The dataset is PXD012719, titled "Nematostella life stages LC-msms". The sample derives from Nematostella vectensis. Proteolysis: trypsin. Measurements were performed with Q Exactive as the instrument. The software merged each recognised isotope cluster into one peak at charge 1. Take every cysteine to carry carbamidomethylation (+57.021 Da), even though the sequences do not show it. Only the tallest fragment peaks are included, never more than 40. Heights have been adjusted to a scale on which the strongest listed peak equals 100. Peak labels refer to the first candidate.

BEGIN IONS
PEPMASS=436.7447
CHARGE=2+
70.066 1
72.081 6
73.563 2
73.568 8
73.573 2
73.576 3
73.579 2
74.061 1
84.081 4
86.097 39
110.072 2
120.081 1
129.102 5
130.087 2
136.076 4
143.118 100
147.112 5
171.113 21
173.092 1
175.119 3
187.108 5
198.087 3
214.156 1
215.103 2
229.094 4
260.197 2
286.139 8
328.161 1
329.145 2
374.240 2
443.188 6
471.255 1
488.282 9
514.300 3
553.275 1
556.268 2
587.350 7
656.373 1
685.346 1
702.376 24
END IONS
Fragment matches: y1 +K (147.112) | y2 +I (260.197) | y3 +N (374.240) | y4 +N (488.282) | y5 +V (587.350) | y6 +D (702.376) | b2 +GL (171.113) | b3 +D (286.139) | y1-H2O (129.102) | y1-NH3 (130.087) | y4-NH3 (471.255) | y6-NH3 (685.346) | a2 (143.118) | int(DV-CO) (187.108) | int(DV) (215.103) | int(NN) (229.094) | int(VNN) (328.161) | int(DVN) (329.145) | int(DVNN) (443.188) | immonium V (72.081) | immonium K-NH3 (84.081) | immonium L/I (86.097)
Peptide candidates:
1. GLDVNNIK: 0.99
Elemental formula: C37H65N11O13; Calculated mass: 871.4763 Da; Explained intensity: 86%; Backbone bonds with an ion: 6 of 7; Protein: Malate dehydrogenase (NEMVEDRAFT_v1g248519, A7T1J0); Measured neutral mass: 871.475 Da; Order not shown by the fragments: G1-L2